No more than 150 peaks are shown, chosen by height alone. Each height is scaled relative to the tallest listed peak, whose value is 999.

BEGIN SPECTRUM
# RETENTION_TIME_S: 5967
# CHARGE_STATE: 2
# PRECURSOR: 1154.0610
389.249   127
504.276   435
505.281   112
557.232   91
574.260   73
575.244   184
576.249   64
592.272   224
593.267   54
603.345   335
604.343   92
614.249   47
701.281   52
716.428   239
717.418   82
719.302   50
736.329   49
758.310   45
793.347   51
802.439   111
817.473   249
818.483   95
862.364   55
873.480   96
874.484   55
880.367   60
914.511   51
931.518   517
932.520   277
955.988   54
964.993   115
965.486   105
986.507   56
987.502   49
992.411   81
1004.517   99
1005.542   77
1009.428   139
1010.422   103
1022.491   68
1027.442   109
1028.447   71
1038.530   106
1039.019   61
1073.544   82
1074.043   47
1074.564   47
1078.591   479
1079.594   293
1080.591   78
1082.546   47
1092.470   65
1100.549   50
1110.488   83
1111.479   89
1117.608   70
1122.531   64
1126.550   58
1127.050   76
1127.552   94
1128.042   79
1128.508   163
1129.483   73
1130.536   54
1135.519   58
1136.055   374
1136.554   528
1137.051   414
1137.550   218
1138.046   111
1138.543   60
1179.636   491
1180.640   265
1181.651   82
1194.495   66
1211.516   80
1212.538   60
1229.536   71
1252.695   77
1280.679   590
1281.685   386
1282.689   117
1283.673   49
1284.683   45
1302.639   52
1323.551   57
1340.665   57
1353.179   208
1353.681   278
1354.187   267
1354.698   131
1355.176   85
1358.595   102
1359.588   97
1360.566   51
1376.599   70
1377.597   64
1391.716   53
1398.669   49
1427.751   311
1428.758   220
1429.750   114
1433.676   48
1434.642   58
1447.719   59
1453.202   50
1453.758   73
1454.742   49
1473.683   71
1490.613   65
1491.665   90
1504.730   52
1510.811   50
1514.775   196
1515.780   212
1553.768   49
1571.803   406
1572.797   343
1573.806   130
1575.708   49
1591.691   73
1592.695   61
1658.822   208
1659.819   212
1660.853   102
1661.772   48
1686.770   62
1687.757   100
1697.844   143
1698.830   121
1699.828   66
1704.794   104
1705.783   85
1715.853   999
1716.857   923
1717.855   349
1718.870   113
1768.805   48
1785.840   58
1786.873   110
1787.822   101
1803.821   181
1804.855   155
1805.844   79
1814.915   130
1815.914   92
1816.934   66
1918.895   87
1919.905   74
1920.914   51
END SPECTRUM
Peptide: SGSFNVGSGSFTTFNTLVDTLR
Confidence: 99%
Other possibilities: none
Modifications: none
Theoretical neutral mass: 2306.1179 Da
Mass error: -4.5 ppm
Explained intensity: 66%
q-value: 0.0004
Order not fixed by the main ion series: S1-S3, T20-R22
What each peak is:
| m/z | ion |
|---|---|
| 389.249 | y3 |
| 504.276 | y4 |
| 505.281 | y4 M+1 |
| 574.260 | b6-H2O |
| 575.244 | b6-NH3 |
| 576.249 | b6-NH3 M+1 |
| 592.272 | b6 |
| 603.345 | y5 |
| 604.343 | y5 M+1 |
| 716.428 | y6 |
| 719.302 | b8-NH3 |
| 736.329 | b8 |
| 793.347 | b9 |
| 817.473 | y7 |
| 818.483 | y7 M+1 |
| 862.364 | b10-H2O |
| 880.367 | b10 |
| 931.518 | y8 |
| 932.520 | y8 M+1 |
| 955.988 | y18-H2O²⁺ |
| 964.993 | y18²⁺ |
| 1009.428 | b11-H2O |
| 1010.422 | b11-H2O M+1 |
| 1027.442 | b11 |
| 1028.447 | b11 M+1 |
| 1038.530 | y19²⁺ |
| 1078.591 | y9 |
| 1079.594 | y9 M+1 |
| 1080.591 | y9 M+2 |
| 1110.488 | b12-H2O |
| 1111.479 | b12-NH3 |
| 1128.508 | b12 |
| 1179.636 | y10 |
| 1180.640 | y10 M+1 |
| 1181.651 | y10 M+2 |
| 1211.516 | b13-H2O |
| 1229.536 | b13 |
| 1280.679 | y11 |
| 1281.685 | y11 M+1 |
| 1282.689 | y11 M+2 |
| 1358.595 | b14-H2O |
| 1359.588 | b14-H2O M+1 |
| 1376.599 | b14 |
| 1377.597 | b14 M+1 |
| 1427.751 | y12 |
| 1428.758 | y12 M+1 |
| 1429.750 | y12 M+2 |
| 1514.775 | y13 |
| 1515.780 | y13 M+1 |
| 1553.768 | y14-H2O |
| 1571.803 | y14 |
| 1572.797 | y14 M+1 |
| 1573.806 | y14 M+2 |
| 1591.691 | b16 |
| 1592.695 | b16 M+1 |
| 1658.822 | y15 |
| 1659.819 | y15 M+1 |
| 1686.770 | b17-H2O |
| 1687.757 | b17-NH3 |
| 1697.844 | y16-H2O |
| 1704.794 | b17 |
| 1705.783 | b17 M+1 |
| 1715.853 | y16 |
| 1716.857 | y16 M+1 |
| 1717.855 | y16 M+2 |
| 1718.870 | y16 M+3 |
| 1785.840 | b18-H2O |
| 1803.821 | b18 |
| 1814.915 | y17 |
| 1815.914 | y17 M+1 |
| 1918.895 | b19 |
| 1919.905 | b19 M+1 |
| 1920.914 | b19 M+2 |

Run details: For digestion, trypsin was used. The instrument in this experiment was LTQ Orbitrap Velos; ions were fragmented by CID.